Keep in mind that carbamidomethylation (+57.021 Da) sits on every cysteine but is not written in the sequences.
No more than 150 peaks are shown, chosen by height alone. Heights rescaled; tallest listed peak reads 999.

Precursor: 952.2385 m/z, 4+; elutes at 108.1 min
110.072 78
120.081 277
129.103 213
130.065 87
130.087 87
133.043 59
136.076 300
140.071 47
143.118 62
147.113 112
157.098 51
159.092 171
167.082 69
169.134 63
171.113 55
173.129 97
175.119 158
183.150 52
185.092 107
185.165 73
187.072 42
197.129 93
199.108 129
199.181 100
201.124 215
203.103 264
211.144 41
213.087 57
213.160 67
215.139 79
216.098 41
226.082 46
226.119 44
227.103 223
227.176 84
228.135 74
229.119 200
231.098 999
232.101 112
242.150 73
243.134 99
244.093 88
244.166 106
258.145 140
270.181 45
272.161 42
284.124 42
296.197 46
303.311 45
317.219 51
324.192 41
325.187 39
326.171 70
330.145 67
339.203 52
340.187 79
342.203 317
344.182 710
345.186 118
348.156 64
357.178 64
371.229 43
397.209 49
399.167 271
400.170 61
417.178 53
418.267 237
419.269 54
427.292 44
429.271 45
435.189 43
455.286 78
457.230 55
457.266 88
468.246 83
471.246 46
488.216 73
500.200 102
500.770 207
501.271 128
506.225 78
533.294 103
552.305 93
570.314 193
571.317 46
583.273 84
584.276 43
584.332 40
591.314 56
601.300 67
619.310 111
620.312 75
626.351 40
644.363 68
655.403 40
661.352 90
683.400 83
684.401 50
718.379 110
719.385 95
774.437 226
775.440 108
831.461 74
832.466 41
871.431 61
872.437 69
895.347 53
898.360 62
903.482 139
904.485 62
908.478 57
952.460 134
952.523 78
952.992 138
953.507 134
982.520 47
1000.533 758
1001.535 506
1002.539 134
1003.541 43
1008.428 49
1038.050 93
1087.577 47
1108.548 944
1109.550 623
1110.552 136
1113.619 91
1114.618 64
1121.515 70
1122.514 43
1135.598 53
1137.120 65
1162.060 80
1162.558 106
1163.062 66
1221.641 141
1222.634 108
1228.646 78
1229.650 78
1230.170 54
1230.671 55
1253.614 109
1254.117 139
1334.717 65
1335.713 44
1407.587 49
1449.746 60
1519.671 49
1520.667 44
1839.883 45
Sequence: TELLPSYSALVLIEEHPEGTDPWDLPELQDTGIK (prob. 90%)
PTMs: none; Explained intensity: 58%; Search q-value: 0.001; Organism: Mus musculus; Order taken from the database: T1-E2, P5-W23, G32-I33
Identified fragments: b2 = 231.098; y9 = 1000.533; b3 = 344.182; y9 isotope = 1001.535; Imm-Y = 136.076; internal-DPW = 399.167; a2 = 203.103; y4 = 418.267; y7 = 774.437; internal-PE = 227.103; y4-NH3 2+ = 201.124; y1-H2O = 129.103; y9 2+ = 500.770; internal-DL = 229.119; Imm-W = 159.092; y5-H2O 2+ = 258.145; y8 = 903.482; y9 2nd isotope = 1002.539; internal-PE-CO = 199.108; y9 2+ isotope = 501.271; b3 isotope = 345.186; y1 = 147.113; b2 isotope = 232.101; internal-PSYSAL = 619.310; y7 isotope = 775.440; internal-PS = 185.092; y5 = 533.294; internal-PEGTD = 500.200; internal-LL-CO = 199.181; internal-EL = 243.134; y10 = 1113.619; y6 = 661.352; b4 = 457.266; internal-QD = 244.093; y1-NH3 = 130.087; internal-PELQD = 583.273; internal-LL = 227.176; internal-PELQ = 468.246; internal-EL-CO = 215.139; internal-LPE = 340.187; internal-PSYSA = 506.225; internal-VLIE = 455.286; y11 isotope = 1229.650; y11 = 1228.646; Imm-H = 110.072; internal-PSYSAL isotope = 620.312; internal-LQ = 242.150; internal-LV-CO = 185.165; b3-H2O = 326.171; internal-PS-H2O = 167.082; internal-PSY-H2O = 330.145; internal-LV = 213.160; y10 isotope = 1114.618; internal-PSY = 348.156; internal-LQD = 357.178; internal-GI-CO = 143.118; y8 isotope = 904.485; internal-DPW isotope = 400.170; b2-H2O = 213.087; internal-GI = 171.113; y4 isotope = 419.269; internal-LP-CO = 183.150; internal-PS-CO = 157.098; y3 = 317.219; y9-H2O = 982.520; a4 = 429.271; internal-PELQD isotope = 584.276; y9 3rd isotope = 1003.541; internal-PSYS = 435.189; internal-SALV = 371.229; internal-EG = 187.072; internal-SAL = 272.161; internal-PEG = 284.124; internal-QD-CO = 216.098; internal-LP = 211.144

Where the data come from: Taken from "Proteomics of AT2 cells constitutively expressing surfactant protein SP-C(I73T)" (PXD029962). The sample originates from Mus musculus. Sample details: strain: C57BL/6J; material: isolated lung alveolar type 2 cells; genotype: wild type (WT/CreERT). The digestion used trypsin. The fragmentation method was HCD, and the measurements were made on Q Exactive HF.